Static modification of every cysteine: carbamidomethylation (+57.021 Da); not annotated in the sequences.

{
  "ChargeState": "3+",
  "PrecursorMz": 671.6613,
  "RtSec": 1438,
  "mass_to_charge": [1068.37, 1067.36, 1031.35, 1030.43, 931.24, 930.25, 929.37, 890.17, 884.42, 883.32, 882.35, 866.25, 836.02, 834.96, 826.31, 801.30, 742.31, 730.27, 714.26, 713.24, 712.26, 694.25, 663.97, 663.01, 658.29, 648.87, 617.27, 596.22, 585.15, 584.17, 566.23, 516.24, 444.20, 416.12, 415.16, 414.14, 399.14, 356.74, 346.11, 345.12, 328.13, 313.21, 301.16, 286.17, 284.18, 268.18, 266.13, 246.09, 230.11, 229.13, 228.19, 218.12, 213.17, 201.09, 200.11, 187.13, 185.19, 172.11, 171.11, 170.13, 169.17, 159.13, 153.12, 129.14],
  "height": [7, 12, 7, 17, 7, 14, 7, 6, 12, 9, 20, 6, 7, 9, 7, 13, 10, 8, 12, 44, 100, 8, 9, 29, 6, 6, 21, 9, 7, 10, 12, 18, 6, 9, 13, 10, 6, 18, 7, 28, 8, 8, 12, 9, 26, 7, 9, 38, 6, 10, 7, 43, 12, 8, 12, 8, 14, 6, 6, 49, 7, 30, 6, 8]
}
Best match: NMVSVWNN(deam)GQGIPVTMHK
Reliability: likely
Could also be: NMVSVWN(deam)NGQGIPVTMHK (long shot)
Too few site-determining ions to place the modification firmly.
Taxon: Drosophila melanogaster | Observed mass: 2011.962 Da
Marked peaks, assuming the first:
y2	284.18
y3	415.16
y4	516.24
y6	712.26
y8	882.35
y12++	648.87
y13++	742.31
y15++	834.96
y16++	884.42
b2	246.09
b3	345.12
b10++	566.23
y1-H2O	129.14
y6-H2O	694.25
b3-NH3	328.13
b4-H2O	414.14
b8-NH3	929.37
a2	218.12
y2-H2O or b5++	266.13
y6++ or y10+++	356.74
imm(W)	159.13
y6 M+1	713.24
y8 M+1	883.32

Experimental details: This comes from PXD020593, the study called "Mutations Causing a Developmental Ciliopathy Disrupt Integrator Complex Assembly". Organisms in this study: Drosophila melanogaster and Homo sapiens. Sample conditions: strain: S2. Proteolysis: trypsin. The experiment used Orbitrap Fusion as its mass spectrometer. Expect fragment mass errors of up to 0.5 m/z.